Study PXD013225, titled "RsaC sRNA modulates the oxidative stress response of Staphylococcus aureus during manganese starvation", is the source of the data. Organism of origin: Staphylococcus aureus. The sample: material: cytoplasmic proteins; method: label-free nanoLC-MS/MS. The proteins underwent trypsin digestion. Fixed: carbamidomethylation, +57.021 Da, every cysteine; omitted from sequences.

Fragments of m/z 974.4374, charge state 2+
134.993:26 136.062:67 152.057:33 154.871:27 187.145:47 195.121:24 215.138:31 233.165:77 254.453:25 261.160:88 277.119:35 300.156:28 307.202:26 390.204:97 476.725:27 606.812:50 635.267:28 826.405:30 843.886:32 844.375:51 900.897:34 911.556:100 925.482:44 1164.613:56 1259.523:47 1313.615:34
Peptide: IFEVAEHVKEMEEDNE 0.90
Chemical formula: C83H126N20O32S | Mass error: +1.8 ppm | Matched intensity: 53% | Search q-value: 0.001 | Order not fixed by the main ion series: I1-F2, V4-E6, K9-D14
Peak identities:
m/z 233.17: a2
m/z 261.16: b2
m/z 277.12: int(FE)
m/z 300.16: int(EVA)
m/z 390.20: b3
m/z 826.41: b7
m/z 843.89: b14(2+)
m/z 844.38: y14(2+)
m/z 900.90: b15(2+)
m/z 925.48: b8
m/z 1164.61: b10-H2O
m/z 1259.52: y10